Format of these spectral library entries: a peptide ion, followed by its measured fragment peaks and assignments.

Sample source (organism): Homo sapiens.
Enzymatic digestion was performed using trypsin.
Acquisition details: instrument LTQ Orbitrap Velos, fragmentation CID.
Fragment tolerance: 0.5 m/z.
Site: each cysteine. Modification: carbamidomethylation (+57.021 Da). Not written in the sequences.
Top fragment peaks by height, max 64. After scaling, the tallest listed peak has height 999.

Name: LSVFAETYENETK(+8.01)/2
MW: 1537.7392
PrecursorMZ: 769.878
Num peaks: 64
282.2 181 b_3-H2O
387.3 186
419.3 102 a_4
438.3 154
447.2 89 b_4
499.2 298 y_4
500.2 97
516.3 102
537.8 82
599.2 144
600.3 93
610.3 114 y_5-H2O
611.2 101
620.3 144 y_10²⁺
628.2 405 y_5
629.4 178 y_5 13C
647.3 82 b_6
670.3 84
679.4 88
693.5 82
704.1 94
712.4 150
713.4 83
717.0 88
729.1 183
730.3 104 b_7-H2O
734.3 93
734.9 323
738.7 160
739.7 105
742.8 153
780.3 89
791.4 495 y_6
792.3 190 y_6 13C
831.2 85
836.1 214
837.1 87
874.2 80
875.2 134
891.6 127
892.4 999 y_7
893.4 430 y_7 13C
894.3 90
900.1 176
901.3 127
909.2 83
955.5 84
973.5 140
981.6 87
994.4 80
1003.4 242 y_8-H2O
1004.4 117
1020.5 97
1021.4 796 y_8
1022.4 332 y_8 13C
1074.4 124 y_9-H2O
1075.5 107 y_9-H2O 13C
1091.6 125
1092.4 849 y_9
1093.4 377 y_9 13C
1221.5 109 y_10-H2O
1239.5 556 y_10
1240.5 358 y_10 13C
1338.7 86 y_11
Estimated confidence: 0.99

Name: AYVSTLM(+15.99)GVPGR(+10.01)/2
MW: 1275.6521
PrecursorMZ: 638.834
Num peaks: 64
235.1 65 b_2
321.3 60 y_3-H2O
338.2 122
339.3 999 y_3
340.3 97
357.2 105
438.3 61 y_4
441.3 107
470.2 122
492.4 67
494.3 601 a_5
495.3 287 y_5
521.6 93
538.5 71
541.3 75
546.3 184
559.8 279
574.1 111
578.2 162
596.4 68
598.5 68
599.3 71
601.3 68
602.4 86
603.5 300 y_11²⁺
605.3 80
606.5 76
607.3 71
611.0 72
612.1 83
657.4 60
675.4 267
676.4 83
684.5 90
704.5 82
753.5 65
755.5 166 y_7
761.3 110
762.4 66
764.4 67 b_7-H2O
782.4 73 b_7
783.4 97
788.4 291
789.5 114
834.6 98
835.3 60
847.4 63
856.5 111 y_8
857.5 67 y_8 13C
878.3 83
901.8 108
902.5 133
903.4 106
907.5 94
920.4 311 b_9-H2O
921.4 105 b_9-H2O 13C
938.4 854 b_9
939.4 556 b_9 13C
943.4 253 y_9
987.4 212
988.4 138
1024.4 72
1143.5 87
1144.5 64
Estimated confidence: 0.99